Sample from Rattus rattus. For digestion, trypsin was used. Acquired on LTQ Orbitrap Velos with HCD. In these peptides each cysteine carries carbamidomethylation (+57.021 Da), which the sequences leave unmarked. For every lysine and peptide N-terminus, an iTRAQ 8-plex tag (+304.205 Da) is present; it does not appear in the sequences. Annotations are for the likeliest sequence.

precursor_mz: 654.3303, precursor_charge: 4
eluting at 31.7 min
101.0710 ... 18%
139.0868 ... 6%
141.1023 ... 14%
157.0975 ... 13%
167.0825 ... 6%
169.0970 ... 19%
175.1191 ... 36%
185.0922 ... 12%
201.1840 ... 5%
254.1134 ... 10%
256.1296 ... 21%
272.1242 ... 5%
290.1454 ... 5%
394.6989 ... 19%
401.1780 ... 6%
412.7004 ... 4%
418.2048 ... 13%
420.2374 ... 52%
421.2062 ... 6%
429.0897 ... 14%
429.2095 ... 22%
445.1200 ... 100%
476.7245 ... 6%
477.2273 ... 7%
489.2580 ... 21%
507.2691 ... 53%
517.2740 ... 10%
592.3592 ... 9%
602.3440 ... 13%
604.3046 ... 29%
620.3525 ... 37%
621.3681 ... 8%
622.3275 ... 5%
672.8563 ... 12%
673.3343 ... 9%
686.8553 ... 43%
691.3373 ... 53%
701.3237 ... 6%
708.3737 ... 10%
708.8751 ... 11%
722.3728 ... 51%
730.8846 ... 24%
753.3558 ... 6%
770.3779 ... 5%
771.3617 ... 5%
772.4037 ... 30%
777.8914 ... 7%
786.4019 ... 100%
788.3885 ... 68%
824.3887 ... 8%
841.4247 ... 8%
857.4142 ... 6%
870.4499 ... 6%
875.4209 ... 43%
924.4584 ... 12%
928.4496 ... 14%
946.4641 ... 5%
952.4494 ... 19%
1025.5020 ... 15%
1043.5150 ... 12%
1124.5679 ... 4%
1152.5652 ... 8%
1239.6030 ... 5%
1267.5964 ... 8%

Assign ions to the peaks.
175.12	y1
290.15	y2
418.20	y3
517.27	y4
604.30	y5
691.34	y6
788.39	y7
394.70	y7(2+)
875.42	y8
946.46	y9
1043.52	y10
420.24	b1
507.27	b2
620.35	b3
622.33	b9(2+)
686.86	b10(2+)
722.37	b11(2+)
786.40	b12(2+)
870.45	b14(2+)
401.18	y3-17
673.33	y6-18
770.38	y7-18
771.36	y7-17
857.41	y8-18
429.21	y8-18(2+)
928.45	y9-18
1025.50	y10-18
489.26	b2-18
602.34	b3-18
777.89	b12-17(2+)
592.36	a3
141.10	internal PA-28
157.10	internal PS-28
167.08	internal PS-18
169.10	internal PA
185.09	internal PS
254.11	internal SPS-18
256.13	internal PAS
272.12	internal SPS
101.07	imm Q

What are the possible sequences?
DSLPSGPREEAQPASPSSVQDR
Match probability: 99%
Could also be: none